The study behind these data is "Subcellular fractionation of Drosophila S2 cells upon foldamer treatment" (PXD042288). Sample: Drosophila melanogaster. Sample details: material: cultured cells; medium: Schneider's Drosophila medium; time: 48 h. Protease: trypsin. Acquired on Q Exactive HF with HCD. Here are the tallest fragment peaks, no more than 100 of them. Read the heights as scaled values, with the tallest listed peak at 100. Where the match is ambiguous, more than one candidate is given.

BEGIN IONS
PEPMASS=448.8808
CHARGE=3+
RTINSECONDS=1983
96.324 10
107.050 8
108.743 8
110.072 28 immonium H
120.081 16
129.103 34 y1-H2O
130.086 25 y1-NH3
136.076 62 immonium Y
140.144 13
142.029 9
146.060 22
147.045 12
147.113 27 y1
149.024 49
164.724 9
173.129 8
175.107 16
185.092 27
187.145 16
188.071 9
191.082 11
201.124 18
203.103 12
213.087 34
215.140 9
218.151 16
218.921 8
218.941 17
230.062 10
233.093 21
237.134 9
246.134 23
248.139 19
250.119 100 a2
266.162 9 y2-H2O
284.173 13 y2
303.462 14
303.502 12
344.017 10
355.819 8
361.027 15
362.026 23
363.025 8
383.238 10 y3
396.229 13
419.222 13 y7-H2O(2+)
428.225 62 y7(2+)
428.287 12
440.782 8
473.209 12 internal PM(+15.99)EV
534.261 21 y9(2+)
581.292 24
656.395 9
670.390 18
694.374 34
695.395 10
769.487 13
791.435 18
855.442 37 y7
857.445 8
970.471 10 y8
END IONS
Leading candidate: NYPDPM(+15.99)EVVHK
Estimated confidence: almost certain
Competing matches: nothing close
PTMs: oxidation on M6
Molecular formula: C59H89N15O19S
Theoretical neutral mass: 1343.6180 Da
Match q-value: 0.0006
Protein match: Isoleucine--tRNA ligase, cytoplasmic (IleRS, Q8MSW0)
Measured neutral mass: 1343.621 Da
Residues whose order the peaks leave open: N1-Y2, P5-V8